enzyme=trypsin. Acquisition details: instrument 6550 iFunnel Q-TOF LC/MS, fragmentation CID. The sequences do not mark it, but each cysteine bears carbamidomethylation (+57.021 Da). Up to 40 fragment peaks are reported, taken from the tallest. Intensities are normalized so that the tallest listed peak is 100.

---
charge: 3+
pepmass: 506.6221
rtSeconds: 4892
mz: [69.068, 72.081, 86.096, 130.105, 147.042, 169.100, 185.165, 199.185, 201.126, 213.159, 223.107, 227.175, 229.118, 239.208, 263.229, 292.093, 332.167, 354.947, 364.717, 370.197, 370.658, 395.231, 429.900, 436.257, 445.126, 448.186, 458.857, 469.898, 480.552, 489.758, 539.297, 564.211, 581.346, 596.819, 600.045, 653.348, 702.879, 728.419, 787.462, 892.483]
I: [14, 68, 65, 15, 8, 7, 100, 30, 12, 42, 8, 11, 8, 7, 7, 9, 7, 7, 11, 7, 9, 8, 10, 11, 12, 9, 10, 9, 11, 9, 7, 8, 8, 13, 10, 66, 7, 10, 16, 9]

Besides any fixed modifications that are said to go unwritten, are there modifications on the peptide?
The answer is no.

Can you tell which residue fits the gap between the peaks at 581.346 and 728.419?
Gap of 147.073 observed, consistent with residue mass 147.068 for phenylalanine (F).

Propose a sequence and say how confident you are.
LVIDVSYFGLHVR (99%)

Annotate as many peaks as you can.
imm. V: 72.081
imm. L/I: 86.096
a2: 185.165
b2: 213.159
internal ID: 229.118
y6^2+: 364.717
y8^2+: 489.758
y9^2+: 539.297
y5: 581.346
y10^2+: 596.819
y11^2+: 653.348
y12^2+: 702.879
y6: 728.419